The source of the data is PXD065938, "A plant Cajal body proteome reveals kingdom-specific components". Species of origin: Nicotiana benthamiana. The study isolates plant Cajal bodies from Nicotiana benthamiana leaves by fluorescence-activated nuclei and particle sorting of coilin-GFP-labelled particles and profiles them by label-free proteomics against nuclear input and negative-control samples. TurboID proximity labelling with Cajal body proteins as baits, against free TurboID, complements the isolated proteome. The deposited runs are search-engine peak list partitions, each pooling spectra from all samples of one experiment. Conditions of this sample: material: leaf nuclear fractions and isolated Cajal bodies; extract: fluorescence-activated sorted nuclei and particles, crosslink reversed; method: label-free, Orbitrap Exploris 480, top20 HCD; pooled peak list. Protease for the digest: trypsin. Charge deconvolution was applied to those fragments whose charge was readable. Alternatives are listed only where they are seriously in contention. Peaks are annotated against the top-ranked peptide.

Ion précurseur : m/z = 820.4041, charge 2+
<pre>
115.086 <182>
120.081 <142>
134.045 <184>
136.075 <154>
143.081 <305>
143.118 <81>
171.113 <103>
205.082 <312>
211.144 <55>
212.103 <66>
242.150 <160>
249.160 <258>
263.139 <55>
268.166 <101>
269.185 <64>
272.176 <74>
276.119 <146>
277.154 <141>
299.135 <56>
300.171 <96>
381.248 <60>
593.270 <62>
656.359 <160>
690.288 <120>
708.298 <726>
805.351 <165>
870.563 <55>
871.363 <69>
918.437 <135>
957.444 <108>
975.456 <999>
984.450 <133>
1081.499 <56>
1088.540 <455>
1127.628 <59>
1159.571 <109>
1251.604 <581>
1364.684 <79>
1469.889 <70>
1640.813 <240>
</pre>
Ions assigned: [(134.045, "y(1)"), (205.082, "y(2)"), (276.119, "y(3)"), (656.359, "y(7)"), (277.154, "b(2)"), (984.450, "b(9)"), (1081.499, "b(10)"), (1251.604, "b(12)"), (1364.684, "b(13)"), (249.160, "a(2)"), (212.103, "int. PGG"), (242.150, "int. GLA"), (268.166, "int. PLG"), (299.135, "int. PGGS"), (381.248, "int. PLGL"), (593.270, "int. PGGSFF"), (120.081, "imm F"), (136.075, "imm Y")]
Top hit: LYPGGSFFDPLGLAAD
Match confidence: good
Could also be: none
Mods: none
Molecular formula: C78H110N16O23
Theoretical neutral mass: 1638.7930 Da
Error: +0.4 ppm
Explained intensity: 40%
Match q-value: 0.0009
Observed mass: 1638.794 Da
Peptide ends: one end was not made by the enzyme
Residues the ladder does not order: L1-Y2, P3-D9, L11-G12